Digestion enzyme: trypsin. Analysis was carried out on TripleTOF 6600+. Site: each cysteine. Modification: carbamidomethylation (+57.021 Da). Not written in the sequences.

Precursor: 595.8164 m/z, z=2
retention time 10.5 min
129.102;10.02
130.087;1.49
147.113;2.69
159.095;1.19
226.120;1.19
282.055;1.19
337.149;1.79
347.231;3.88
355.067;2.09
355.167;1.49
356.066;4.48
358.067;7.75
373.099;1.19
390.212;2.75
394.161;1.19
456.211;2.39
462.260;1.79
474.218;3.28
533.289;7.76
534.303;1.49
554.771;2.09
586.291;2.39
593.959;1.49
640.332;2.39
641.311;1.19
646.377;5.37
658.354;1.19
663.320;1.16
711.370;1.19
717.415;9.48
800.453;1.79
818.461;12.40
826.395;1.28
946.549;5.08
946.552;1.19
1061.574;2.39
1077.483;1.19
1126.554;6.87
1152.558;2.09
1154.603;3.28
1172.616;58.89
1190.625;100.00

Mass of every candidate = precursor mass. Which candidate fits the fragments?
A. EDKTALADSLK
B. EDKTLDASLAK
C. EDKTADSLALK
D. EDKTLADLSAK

Chosen: A (EDKTALADSLK).

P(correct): 0.99
Assignments: 129.102 y1-H2O+, 130.087 y1-NH3+, 147.113 y1+, 347.231 y3+, 355.167 b3-H2O+, 456.211 b4-H2O+, 462.260 y4+, 474.218 b4+, 533.289 y5+, 640.332 b6-H2O+, 641.311 b6-NH3+, 646.377 y6+, 711.370 b7-H2O+, 717.415 y7+, 800.453 y8-H2O+, 818.461 y8+, 826.395 b8-H2O+, 946.552 y9+, 1061.574 y10+, 1190.625 prec+